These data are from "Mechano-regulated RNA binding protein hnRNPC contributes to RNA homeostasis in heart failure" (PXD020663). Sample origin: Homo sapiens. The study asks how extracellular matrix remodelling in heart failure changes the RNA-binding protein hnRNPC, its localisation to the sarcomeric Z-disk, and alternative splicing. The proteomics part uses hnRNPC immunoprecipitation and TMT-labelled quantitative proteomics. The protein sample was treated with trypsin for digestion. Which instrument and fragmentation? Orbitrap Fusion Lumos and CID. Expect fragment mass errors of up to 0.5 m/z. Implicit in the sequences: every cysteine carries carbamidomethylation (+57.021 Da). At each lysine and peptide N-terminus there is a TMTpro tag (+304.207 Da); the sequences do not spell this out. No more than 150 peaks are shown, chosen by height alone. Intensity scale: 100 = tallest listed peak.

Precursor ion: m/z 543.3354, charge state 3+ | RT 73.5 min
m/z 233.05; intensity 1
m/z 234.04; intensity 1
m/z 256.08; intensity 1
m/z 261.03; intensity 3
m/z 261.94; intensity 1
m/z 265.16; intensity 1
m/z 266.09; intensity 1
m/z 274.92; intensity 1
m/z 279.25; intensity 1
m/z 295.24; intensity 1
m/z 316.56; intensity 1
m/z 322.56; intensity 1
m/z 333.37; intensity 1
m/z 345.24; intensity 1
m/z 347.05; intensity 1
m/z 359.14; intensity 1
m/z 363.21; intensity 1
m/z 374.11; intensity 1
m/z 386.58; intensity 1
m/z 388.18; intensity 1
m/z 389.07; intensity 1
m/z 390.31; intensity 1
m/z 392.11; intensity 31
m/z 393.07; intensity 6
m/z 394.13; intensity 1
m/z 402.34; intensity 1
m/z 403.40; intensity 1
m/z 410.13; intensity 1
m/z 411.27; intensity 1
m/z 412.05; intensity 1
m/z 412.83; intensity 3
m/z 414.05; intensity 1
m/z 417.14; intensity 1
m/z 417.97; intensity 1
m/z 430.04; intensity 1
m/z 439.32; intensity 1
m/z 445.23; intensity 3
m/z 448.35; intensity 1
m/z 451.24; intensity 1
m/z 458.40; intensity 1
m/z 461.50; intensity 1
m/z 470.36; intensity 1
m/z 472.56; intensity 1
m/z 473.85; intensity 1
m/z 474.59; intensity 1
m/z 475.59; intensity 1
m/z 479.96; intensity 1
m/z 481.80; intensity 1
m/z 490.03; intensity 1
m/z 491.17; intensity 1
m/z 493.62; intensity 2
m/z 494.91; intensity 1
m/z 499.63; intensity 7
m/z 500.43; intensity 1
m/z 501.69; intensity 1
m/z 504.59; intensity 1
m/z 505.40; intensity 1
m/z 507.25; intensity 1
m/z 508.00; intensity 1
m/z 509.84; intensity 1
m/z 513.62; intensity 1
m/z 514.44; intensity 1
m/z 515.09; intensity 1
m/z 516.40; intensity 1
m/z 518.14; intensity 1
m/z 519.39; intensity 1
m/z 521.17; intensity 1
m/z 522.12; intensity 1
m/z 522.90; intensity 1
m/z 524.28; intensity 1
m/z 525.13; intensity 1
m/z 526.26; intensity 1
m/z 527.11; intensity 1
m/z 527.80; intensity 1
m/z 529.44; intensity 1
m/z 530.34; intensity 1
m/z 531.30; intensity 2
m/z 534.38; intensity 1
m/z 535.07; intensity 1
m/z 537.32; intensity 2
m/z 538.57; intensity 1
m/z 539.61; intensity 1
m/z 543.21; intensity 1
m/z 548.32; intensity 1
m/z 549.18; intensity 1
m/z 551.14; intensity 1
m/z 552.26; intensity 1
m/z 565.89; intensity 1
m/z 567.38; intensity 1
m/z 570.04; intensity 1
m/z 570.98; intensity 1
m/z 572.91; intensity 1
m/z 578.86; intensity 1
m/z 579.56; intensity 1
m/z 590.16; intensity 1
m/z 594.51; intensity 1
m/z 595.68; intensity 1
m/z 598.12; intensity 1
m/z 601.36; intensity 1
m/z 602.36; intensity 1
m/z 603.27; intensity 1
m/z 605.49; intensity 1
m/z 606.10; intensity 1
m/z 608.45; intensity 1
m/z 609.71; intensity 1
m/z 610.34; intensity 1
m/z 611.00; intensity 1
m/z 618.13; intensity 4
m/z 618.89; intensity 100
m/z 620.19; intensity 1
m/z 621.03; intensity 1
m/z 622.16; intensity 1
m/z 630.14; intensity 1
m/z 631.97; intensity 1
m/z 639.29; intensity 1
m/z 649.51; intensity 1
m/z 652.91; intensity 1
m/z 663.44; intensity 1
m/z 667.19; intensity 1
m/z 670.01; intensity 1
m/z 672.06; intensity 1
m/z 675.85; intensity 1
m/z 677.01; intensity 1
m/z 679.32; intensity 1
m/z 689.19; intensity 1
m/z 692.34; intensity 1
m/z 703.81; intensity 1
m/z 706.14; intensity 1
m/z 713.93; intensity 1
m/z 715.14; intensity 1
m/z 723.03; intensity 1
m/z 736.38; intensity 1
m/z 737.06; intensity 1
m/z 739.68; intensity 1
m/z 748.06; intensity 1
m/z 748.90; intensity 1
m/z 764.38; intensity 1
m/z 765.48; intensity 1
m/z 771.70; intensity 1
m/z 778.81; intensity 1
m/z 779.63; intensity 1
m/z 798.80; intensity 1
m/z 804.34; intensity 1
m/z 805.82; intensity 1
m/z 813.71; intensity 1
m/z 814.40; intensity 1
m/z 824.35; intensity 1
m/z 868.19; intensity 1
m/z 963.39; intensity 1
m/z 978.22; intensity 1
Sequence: ILASDKPYI
Probability: 99%
Modifications: only the fixed ones
Molecular formula: C64[13C]14H128N12[15N]4O20
Precursor error: +0.1 ppm
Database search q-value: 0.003
Order taken from the database: I1-L2, A3-D5, P7-I9
Fragment assignments:
* 392.11 = y3 +PYI
* 412.83 = y4(2+) +K
* 531.30 = b2 +IL
* 618.89 = b6(2+)
* 537.32 = prec-H2O(3+)
* 393.07 = y3 isotope